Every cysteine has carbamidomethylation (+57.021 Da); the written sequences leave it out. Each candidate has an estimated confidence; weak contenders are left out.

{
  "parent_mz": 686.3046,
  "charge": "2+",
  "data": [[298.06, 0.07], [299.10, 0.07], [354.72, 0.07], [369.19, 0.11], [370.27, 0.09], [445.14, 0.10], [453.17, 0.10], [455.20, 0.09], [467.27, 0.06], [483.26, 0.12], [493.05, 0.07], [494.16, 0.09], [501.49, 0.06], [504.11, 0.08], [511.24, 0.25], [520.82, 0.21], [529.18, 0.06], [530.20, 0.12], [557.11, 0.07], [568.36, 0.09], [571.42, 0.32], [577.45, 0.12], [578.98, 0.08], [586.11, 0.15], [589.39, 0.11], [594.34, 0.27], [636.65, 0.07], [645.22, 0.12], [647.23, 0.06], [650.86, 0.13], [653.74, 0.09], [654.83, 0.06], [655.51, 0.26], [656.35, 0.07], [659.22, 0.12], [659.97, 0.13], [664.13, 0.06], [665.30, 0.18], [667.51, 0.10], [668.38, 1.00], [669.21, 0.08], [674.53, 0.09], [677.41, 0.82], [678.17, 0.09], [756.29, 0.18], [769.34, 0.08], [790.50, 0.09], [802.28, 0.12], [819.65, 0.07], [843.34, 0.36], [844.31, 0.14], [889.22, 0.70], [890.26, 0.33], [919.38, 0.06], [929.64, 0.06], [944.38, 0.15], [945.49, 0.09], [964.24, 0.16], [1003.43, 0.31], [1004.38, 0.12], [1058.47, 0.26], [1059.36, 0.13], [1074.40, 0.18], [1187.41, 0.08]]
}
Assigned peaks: 453.17 = y3; 568.36 = y4; 756.29 = y6; 843.34 = y7; 944.38 = y8; 1058.47 = y9; 529.18 = b5; 919.38 = b9; 511.24 = b5-H2O; 677.41 = p-H2O++; 844.31 = y7 isotope; 945.49 = y8 isotope; 1059.36 = y9 isotope
Likeliest peptide: EAINTSTSDYDR
Match confidence: near certain
Modifications: none
Molecular formula: C55H86N16O25
Theoretical neutral mass: 1370.5950 Da
Explained intensity: 26%
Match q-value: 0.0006
Taxon: Ceratopteris richardii
Measured neutral mass: 1370.595 Da

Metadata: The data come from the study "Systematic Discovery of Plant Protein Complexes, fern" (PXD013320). The sample was sourced from Ceratopteris richardii. The sample: run type: fraction series; material: frond extract; extract: native extract, size exclusion chromatography. The peptides come from proteins digested with trypsin. The instrument in this experiment was Orbitrap Fusion. Fragment masses are of low resolution, good to about 0.5 m/z.